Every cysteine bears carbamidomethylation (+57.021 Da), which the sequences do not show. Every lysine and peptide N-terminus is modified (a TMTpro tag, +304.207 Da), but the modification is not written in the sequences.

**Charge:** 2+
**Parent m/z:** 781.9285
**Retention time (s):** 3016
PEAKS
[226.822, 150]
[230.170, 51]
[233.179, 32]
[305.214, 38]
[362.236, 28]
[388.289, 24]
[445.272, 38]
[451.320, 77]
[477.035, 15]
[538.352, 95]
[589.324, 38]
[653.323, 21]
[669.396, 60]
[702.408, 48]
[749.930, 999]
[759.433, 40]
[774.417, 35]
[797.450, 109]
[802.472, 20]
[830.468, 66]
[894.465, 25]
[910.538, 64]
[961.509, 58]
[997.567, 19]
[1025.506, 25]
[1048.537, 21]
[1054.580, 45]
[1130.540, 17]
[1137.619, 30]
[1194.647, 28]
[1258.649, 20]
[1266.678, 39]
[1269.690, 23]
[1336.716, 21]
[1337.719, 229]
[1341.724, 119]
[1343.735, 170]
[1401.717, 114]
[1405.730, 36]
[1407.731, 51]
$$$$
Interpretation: GM(+15.99)GSLGAMSK
Confidence: firm, 99%
Elemental formula: C53[13C]14H117N13[15N]4O20S2 | Theoretical neutral mass: 1561.8453 Da | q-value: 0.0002 | Precursor neutral mass: 1561.842 Da
Assignments: 305.214 [intact tag] | 362.236 [b1] | 445.272 [b2-64] | 451.320 [y1] | 538.352 [y2] | 589.324 [b4-64] | 653.323 [b4] | 669.396 [y3] | 702.408 [b5-64] | 749.930 [precursor-64^2] | 759.433 [b6-64] | 797.450 [y5] | 830.468 [b7-64] | 894.465 [b7] | 910.538 [y6] | 961.509 [b8-64] | 997.567 [y7] | 1025.506 [b8] | 1048.537 [b9-64] | 1054.580 [y8] | 1137.619 [y9-64]

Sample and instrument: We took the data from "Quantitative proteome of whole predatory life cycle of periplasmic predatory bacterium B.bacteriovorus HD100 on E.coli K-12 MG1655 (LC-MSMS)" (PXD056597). Organism(s): Bdellovibrio bacteriovorus HD100. The sample: strain: HD100 and K-12 MG1655; material: cell pellet; genotype: wild type; medium: Ca/HEPES buffer. Digestion was done with trypsin. Instrument | Orbitrap Fusion Lumos.